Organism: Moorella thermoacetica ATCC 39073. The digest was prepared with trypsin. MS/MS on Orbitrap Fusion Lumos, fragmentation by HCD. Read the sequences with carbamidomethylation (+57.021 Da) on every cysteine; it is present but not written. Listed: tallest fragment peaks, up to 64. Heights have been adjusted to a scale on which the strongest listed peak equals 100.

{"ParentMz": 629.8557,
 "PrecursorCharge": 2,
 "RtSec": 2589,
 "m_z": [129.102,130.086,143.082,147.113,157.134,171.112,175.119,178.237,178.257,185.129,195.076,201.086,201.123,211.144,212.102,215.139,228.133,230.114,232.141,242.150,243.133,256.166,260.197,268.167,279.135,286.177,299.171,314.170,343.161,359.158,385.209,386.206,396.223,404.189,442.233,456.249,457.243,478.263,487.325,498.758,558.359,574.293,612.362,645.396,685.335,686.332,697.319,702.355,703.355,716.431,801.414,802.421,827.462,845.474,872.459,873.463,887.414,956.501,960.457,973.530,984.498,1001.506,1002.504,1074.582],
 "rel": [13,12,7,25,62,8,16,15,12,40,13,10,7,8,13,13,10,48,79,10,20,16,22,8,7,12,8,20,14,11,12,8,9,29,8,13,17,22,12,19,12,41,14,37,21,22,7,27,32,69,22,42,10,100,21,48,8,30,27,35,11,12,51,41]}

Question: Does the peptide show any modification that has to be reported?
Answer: Modifications to report: none.

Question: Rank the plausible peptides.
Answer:
#1 ALTQEASANILK - very strong, 99%

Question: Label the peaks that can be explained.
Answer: y(1)-H2O at 129.102, y(1)-NH3 at 130.086, y(1) at 147.113, a(2) at 157.134, b(2) at 185.129, int. ASA-H2O at 212.102, int. ASA at 230.114, y(2) at 260.197, b(3)-H2O at 268.167, b(3) at 286.177, int. ANI at 299.171, int. TQE at 359.158, int. SANI at 386.206, b(4)-H2O at 396.223, y(9)-H2O++ at 478.263, y(4) at 487.325, y(5) at 558.359, y(6) at 645.396, y(7) at 716.431, y(8)-H2O at 827.462, y(8) at 845.474, y(9)-NH3 at 956.501, y(9) at 973.530, y(10) at 1074.582

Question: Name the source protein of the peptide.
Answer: Uncharacterized protein (MOOR_16160, A0A1J5JYR3, Neomoorella thermoacetica), residues 54 to 65.

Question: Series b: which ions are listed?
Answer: b2 and b3.

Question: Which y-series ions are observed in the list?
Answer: y1, y2, y4, y5, y6, y7, y8, y9 and y10.

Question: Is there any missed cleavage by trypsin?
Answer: No, none.